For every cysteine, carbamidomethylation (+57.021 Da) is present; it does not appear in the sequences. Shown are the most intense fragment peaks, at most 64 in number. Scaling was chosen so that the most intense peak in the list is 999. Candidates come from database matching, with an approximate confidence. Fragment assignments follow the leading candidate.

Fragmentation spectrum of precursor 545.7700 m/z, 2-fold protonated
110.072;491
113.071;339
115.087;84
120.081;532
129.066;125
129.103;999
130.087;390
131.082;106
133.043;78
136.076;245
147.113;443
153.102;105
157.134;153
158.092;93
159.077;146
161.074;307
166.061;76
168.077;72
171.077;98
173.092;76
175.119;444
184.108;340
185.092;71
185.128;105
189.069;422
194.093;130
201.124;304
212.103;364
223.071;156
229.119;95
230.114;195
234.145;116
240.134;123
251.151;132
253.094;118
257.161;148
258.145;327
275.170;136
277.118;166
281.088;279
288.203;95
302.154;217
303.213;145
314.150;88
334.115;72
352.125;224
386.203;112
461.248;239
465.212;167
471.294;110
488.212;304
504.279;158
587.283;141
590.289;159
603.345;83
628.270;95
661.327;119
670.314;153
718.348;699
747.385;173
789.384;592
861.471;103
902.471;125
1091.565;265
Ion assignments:
y_1-NH3	158.092
a_2	161.074
y_1	175.119
b_2	189.069
b_3	302.154
y_4	461.248
y_5	590.289
y_6	661.327
y_7	718.348
y_8	789.384
y_9	902.471
Proposed peptide: GMLAGAEGTQR
ID confidence: confident
Molecular formula: C43H75N15O16S | Calculated mass: 1089.5237 Da | Share of listed intensity explained: 25% | Bond coverage: 7 of 10 | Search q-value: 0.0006 | Measured neutral mass: 1089.525 Da

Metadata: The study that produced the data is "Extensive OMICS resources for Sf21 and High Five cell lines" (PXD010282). Species in the dataset: Spodoptera frugiperda and Trichoplusia ni. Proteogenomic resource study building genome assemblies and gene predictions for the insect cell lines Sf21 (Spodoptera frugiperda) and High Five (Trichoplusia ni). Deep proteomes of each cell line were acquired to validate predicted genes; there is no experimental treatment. Sample conditions: strain: Sf21; material: cells; extract: tryptic peptides, high pH reversed-phase prefractionated; method: MaxQuant Andromeda peak list, HCD FTMS. Digested with trypsin. The peak lists were processed by MaxQuant, which moves fragments of known charge to their 1+ m/z.